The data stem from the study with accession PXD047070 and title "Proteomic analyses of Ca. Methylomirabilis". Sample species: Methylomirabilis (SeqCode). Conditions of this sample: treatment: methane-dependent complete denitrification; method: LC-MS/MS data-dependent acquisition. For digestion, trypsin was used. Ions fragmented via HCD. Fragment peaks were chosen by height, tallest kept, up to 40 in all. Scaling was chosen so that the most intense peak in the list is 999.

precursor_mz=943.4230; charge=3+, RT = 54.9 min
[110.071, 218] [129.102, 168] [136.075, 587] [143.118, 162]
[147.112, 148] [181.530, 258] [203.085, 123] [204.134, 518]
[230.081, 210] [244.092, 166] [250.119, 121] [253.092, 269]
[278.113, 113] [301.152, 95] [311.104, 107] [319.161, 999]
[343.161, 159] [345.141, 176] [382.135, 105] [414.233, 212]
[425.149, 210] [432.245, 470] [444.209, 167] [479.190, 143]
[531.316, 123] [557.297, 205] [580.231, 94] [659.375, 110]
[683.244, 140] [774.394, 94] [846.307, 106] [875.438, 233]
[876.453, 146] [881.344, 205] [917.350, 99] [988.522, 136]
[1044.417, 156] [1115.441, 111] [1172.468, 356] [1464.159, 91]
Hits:
  TPHDEWDYAGINYMM[Oxidation]LTDQVIN[Deamidated]GK | 50%
  TPHDEWDYAGINYM[Oxidation]MLTDQVIN[Deamidated]GK | 45%
From protein: Methanol dehydrogenase large subunit (MxaF1) (mxaF, D5MI78)
Residues: 321-344
Fragment assignments under the best match: 110.07 (Imm-H), 129.10 (y1-H2O), 136.08 (Imm-Y), 147.11 (y1), 204.13 (y2), 244.09 (internal DQ), 250.12 (internal NY-CO), 253.09 (internal HD), 278.11 (internal NY), 301.15 (y3-H2O), 319.16 (y3), 343.16 (internal DQV), 345.14 (internal TDQ), 382.14 (internal HDE), 414.23 (y4-H2O), 432.25 (y4), 444.21 (internal TDQV), 479.19 (internal PHDE), 531.32 (y5), 580.23 (b5), 659.38 (y6), 774.39 (y7), 875.44 (y8), 881.34 (b7), 988.52 (y9), 1044.42 (b8), 1115.44 (b9), 1172.47 (b10)